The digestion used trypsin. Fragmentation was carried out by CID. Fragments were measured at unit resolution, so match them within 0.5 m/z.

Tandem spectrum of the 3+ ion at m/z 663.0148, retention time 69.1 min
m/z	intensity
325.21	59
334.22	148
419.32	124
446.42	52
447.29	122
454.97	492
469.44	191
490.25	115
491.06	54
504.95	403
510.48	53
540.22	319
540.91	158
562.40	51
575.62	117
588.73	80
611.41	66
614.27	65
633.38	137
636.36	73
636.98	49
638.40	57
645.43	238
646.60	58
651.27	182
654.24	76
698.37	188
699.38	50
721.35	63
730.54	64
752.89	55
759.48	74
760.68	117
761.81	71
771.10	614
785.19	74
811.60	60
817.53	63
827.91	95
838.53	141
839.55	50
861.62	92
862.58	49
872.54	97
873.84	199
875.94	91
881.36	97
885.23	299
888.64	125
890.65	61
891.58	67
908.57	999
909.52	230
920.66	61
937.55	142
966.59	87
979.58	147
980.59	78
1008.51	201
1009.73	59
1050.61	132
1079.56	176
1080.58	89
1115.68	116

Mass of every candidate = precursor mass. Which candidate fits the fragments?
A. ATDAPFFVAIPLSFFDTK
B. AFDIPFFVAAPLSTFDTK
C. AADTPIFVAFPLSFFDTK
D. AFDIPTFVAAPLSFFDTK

The answer is B. Matched b and y ions: 2 for A, 19 for B, 2 for C and 8 for D.

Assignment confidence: firm, 99%
Fragment annotation:
334.22 b(3)
419.32 a(4)
447.29 b(4)
454.97 y(8)²⁺
469.44 b(8)²⁺
490.25 y(9)²⁺
504.95 b(9)²⁺
540.22 b(10)²⁺
575.62 y(11)²⁺
588.73 b(11)²⁺
611.41 y(5)
645.43 b(12)²⁺
698.37 y(6)
699.38 y(6) iso1
730.54 b(14)-H2O²⁺
771.10 y(14)²⁺
811.60 y(7)
827.91 y(15)²⁺
838.53 b(7)
839.55 b(7) iso1
861.62 b(16)-H2O²⁺
885.23 y(16)²⁺
891.58 y(8)-NH3
908.57 y(8)
909.52 y(8) iso1
937.55 b(8)
979.58 y(9)
980.59 y(9) iso1
1008.51 b(9)
1050.61 y(10)
1079.56 b(10)
1080.58 b(10) iso1